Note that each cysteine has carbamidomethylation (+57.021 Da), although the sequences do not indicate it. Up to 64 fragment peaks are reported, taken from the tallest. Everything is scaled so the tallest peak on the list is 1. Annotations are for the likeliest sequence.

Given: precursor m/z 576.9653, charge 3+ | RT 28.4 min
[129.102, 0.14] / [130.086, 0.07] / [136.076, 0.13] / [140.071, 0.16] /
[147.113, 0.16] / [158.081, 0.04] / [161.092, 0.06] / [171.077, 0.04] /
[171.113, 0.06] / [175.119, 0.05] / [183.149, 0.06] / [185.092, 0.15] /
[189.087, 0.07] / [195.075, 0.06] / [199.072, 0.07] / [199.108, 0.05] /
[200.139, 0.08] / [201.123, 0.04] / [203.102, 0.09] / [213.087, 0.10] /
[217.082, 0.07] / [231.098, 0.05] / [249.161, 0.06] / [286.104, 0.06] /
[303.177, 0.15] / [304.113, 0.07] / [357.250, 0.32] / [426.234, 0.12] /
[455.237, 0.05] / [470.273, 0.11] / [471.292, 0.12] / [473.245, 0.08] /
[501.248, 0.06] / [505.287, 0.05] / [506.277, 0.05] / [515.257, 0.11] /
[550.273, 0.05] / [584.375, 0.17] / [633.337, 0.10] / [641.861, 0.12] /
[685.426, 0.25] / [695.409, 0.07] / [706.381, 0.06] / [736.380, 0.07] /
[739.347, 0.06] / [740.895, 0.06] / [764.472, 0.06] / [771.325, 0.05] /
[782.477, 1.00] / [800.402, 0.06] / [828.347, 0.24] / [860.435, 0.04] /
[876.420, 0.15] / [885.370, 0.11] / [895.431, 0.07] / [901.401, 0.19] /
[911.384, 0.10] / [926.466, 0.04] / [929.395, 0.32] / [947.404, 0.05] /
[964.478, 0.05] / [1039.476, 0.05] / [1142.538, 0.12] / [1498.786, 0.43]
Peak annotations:
| m/z | ion |
|---|---|
| 129.102 | y1-H2O |
| 130.086 | y1-NH3 |
| 147.113 | y1 |
| 161.092 | internal-TS-CO |
| 171.077 | internal-TS-H2O |
| 171.113 | internal-TP-CO |
| 189.087 | internal-TS |
| 199.072 | internal-SE-H2O |
| 199.108 | internal-TP |
| 203.102 | a2 |
| 213.087 | b2-H2O |
| 217.082 | internal-SE |
| 231.098 | b2 |
| 357.250 | y3 |
| 426.234 | internal-PTLN |
| 471.292 | y4 |
| 584.375 | y5 |
| 641.861 | y12^2+ |
| 685.426 | y6 |
| 706.381 | y13^2+ |
| 740.895 | y14-H2O^2+ |
| 764.472 | y7-H2O |
| 771.325 | b7-H2O |
| 782.477 | y7 |
| 828.347 | b8-H2O |
| 929.395 | b9-H2O |
| 947.404 | b9 |
| 1498.786 | y14 |
Ranking:
  ETSEGREGTPTLNPLK (confidence 99%)
Modified residues: none; Elemental formula: C72H121N21O28; Monoisotopic mass: 1727.8690 Da; Matched intensity: 60%; Backbone bonds with an ion: 9 of 15; Observed mass: 1727.874 Da

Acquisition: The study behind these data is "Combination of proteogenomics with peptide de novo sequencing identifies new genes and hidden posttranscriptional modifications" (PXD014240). Biological source: Sordaria macrospora. The sample: strain: R19027 (wild type); genotype: wild type; genome: PRJNA391581; material: mycelium; time: 7 days; medium: BMM liquid medium; method: trypsin digestion, pH 8. Enzyme: trypsin.